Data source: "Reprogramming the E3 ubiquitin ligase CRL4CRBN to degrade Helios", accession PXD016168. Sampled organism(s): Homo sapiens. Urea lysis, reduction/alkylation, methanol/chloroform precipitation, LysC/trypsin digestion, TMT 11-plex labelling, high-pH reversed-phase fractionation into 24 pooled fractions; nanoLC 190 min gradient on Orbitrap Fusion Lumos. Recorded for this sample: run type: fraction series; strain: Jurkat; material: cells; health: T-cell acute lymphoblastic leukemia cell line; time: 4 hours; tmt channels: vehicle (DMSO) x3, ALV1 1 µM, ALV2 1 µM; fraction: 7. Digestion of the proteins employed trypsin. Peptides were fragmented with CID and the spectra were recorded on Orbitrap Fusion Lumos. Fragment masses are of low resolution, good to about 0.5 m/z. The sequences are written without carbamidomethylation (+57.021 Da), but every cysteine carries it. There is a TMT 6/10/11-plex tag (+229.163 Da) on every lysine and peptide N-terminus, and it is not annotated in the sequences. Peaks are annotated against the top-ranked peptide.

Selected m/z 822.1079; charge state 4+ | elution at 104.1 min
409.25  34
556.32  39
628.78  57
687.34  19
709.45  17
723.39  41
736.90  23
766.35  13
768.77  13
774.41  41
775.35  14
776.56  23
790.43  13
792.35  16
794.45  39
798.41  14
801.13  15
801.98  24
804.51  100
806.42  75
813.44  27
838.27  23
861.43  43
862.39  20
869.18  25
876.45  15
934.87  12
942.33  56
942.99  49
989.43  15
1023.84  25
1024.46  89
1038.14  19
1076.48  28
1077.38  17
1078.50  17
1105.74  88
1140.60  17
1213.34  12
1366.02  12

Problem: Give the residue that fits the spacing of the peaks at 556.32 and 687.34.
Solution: The interval measures 131.02 and matches methionine (M), residue mass 131.04.

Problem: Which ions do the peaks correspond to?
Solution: 409.25 = y3 +PHR, 556.32 = y4 +F, 687.34 = y5 +M, 774.41 = y6 +S, 861.43 = y7 +S, 989.43 = y8 +Q, 1076.48 = y9 +S, 736.90 = y17^3+, 876.45 = b6, 1078.50 = b8 +SD, 869.18 = b13^2+, 942.33 = b14^2+ +M(+15.99), 1023.84 = b15^2+ +Y, 1105.74 = b16^2+ +Y, 1213.34 = b18^2+ +SQ, 1366.02 = b21^2+ +SSM, 1038.14 = b24^3+ +FPH, 766.35 = y12-18^2+, 862.39 = y7 iso1, 1077.38 = y9 iso1

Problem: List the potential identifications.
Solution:
* FVEGVDSDYHDENM(+15.99)YYSQSSMFPHR (prob. 0.99)

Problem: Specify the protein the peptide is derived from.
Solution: CCR4-NOT transcription complex subunit 2 (CNOT2, Q9NZN8), residues 29 to 53.

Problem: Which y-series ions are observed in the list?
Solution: y3, y4, y5, y6, y7, y8, y9 and y17.

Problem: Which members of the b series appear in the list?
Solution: b6, b8, b13, b14, b15, b16, b18, b21 and b24.